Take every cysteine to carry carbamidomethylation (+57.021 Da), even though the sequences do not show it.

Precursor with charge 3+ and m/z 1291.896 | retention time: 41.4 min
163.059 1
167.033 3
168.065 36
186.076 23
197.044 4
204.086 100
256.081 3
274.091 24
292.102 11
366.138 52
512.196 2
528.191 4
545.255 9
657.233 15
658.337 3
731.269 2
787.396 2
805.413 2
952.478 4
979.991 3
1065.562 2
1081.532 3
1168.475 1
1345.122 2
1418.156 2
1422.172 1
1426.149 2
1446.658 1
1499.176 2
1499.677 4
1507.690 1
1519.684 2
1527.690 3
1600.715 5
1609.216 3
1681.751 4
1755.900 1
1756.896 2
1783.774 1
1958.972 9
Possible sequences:
1. YLGNATAIFFLPDEGK plus an N-glycan near 2118 Da; its composition is open | 0.90
Fragment ions:
| m/z | ion |
|---|---|
| 168.065 | HexNAc-2H2O oxonium |
| 186.076 | HexNAc-H2O oxonium |
| 204.086 | HexNAc oxonium |
| 366.138 | HexHexNAc oxonium |
| 512.196 | HexHexNAcFuc oxonium |
| 528.191 | Hex2HexNAc oxonium |
| 545.255 | y5 |
| 658.337 | y6 |
| 787.396 | b8-NH3 |
| 805.413 | y7 |
| 952.478 | y8 |
| 979.991 | Y1(2+) |
| 1065.562 | y9 |
| 1081.532 | b10-NH3 |
| 1755.900 | Y0 |
| 1756.896 | Y0 isotope |
| 1958.972 | Y1 |

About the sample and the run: Peptides were produced with trypsin as the protease. Ion dissociation was performed by HCD.